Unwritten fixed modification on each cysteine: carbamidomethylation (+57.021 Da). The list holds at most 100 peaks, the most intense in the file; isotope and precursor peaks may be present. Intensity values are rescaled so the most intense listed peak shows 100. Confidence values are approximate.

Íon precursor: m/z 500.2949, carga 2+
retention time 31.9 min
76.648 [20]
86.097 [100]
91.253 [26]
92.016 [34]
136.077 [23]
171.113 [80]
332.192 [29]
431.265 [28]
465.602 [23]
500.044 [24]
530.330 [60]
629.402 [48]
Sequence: LGAEVVVNAK
Match confidence: almost certain, 99%
Next best: none found
Elemental formula: C44H78N12O14 | Mass error: -0.8 ppm | Explained intensity: 70% | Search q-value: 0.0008 | Measured neutral mass: 998.575 Da | Order taken from the database: L1-G2, A3-E4, N8-K10
Peaks accounted for: 86.097 -> imm(L/I); 171.113 -> b2; 332.192 -> y3; 431.265 -> y4; 530.330 -> y5; 629.402 -> y6

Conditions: Species listed for the study: Pseudomonas aeruginosa and Achromobacter xylosoxidans. Protease used: trypsin. Recorded on Q Exactive HF.